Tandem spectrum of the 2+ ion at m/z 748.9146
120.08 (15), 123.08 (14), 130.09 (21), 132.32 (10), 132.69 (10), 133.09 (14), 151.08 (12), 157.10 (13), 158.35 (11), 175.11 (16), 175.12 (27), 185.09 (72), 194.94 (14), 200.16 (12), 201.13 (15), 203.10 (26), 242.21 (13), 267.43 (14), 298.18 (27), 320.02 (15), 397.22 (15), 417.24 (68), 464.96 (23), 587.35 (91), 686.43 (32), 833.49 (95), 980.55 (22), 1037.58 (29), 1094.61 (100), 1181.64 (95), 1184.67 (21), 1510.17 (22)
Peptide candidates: {"TTLSGGFFVAVIER": "firm, 99%"}
PTMs: none
Molecular formula: C69H109N17O20
Monoisotopic mass: 1495.8035 Da
Bond coverage: 10 of 13
Stretches of unproven order: A10-V11, I12-E13
Peak annotations: 175.12 y1; 417.24 y3; 587.35 y5; 686.43 y6; 833.49 y7; 980.55 y8; 1037.58 y9; 1094.61 y10; 1181.64 y11; 203.10 b2; 185.09 b2-18; 298.18 b3-18; 175.11 a2; 201.13 int(LS); 120.08 imm(F)

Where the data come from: Organism: Homo sapiens. Proteolysis was carried out with trypsin. Fragmented by HCD.